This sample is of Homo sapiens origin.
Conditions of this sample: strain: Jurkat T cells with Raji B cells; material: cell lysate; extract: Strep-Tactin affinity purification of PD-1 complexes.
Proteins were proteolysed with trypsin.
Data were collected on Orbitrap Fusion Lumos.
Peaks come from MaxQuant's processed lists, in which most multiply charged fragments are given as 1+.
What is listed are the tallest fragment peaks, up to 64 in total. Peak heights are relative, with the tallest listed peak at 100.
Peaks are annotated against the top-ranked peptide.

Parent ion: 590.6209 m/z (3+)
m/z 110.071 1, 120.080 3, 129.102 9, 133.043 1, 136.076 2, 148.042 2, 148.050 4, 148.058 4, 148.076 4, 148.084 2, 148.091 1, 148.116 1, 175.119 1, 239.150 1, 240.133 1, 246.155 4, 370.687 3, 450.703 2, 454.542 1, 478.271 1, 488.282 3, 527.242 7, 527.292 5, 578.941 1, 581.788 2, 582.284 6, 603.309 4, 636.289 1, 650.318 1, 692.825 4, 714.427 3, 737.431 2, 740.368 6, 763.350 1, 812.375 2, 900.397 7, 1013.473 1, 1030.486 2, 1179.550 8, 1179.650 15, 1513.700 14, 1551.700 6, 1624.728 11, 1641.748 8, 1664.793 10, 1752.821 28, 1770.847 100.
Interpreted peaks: 110.071 -> imm. H, 120.080 -> b2-H2O 2+, 133.043 -> imm. C(cam), 175.119 -> y1, 239.150 -> b2-H2O, 240.133 -> b2-NH3, 246.155 -> y2, 370.687 -> y6 2+, 450.703 -> y7 2+, 488.282 -> y4, 603.309 -> y5, 636.289 -> y10 2+, 692.825 -> y11 2+, 740.368 -> y6, 812.375 -> y13-H2O 2+, 900.397 -> y7, 1013.473 -> y8, 1030.486 -> b8, 1513.700 -> y12, 1624.728 -> y13-NH3, 1641.748 -> y13
Match: KQELEEIC[+57.0215]HDLEAR
Estimated confidence: firm
PTMs: carbamidomethylation on C8 | Molecular formula: C73H120N22O27S | Bond coverage: 11 of 13 | Protein: Myosin-9 (MYH9, P35579) | Location: 910-923 | Species: Homo sapiens | Order not fixed by the main ion series: L11-E12